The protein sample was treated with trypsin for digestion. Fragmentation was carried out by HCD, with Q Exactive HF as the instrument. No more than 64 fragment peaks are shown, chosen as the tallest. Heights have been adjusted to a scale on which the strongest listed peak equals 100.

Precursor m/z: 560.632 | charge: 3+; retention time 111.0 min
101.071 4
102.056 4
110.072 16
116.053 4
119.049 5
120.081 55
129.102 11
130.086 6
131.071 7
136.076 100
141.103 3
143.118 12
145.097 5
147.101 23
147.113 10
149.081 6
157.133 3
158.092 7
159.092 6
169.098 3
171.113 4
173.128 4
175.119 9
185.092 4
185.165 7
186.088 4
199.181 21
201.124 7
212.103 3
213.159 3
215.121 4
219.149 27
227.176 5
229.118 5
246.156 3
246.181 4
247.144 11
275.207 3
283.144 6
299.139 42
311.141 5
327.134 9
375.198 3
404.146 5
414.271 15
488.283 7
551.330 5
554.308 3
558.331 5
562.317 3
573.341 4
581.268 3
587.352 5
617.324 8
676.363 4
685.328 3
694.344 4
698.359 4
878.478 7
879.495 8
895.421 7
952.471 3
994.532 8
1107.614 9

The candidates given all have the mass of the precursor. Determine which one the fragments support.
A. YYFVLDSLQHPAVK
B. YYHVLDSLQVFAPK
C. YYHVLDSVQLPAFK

The answer is A.

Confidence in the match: 99%
Fragment assignments:
- imm. Y, 136.076
- imm. F, 120.081
- a2, 299.139
- int(FV-CO), 219.149
- imm. H, 110.072
- y4, 414.271
- int(AV-CO), 143.118
- int(FV), 247.144
- y1-H2O, 129.102
- y1, 147.113
- b2, 327.134
- y10, 1107.614
- y9, 994.532
- int(SL), 201.124
- int(VL-CO), 185.165
- int(YF-CO), 283.144
- y1-NH3, 130.086
- int(YF), 311.141
- y5, 551.330
- int(LD), 229.118
- int(SL-CO), 173.128
- int(AV), 171.113
- y2, 246.181
- imm. Q, 101.071
- int(VL), 213.159
- y10 2+, 554.308
- int(PA), 169.098
- int(PA-CO), 141.103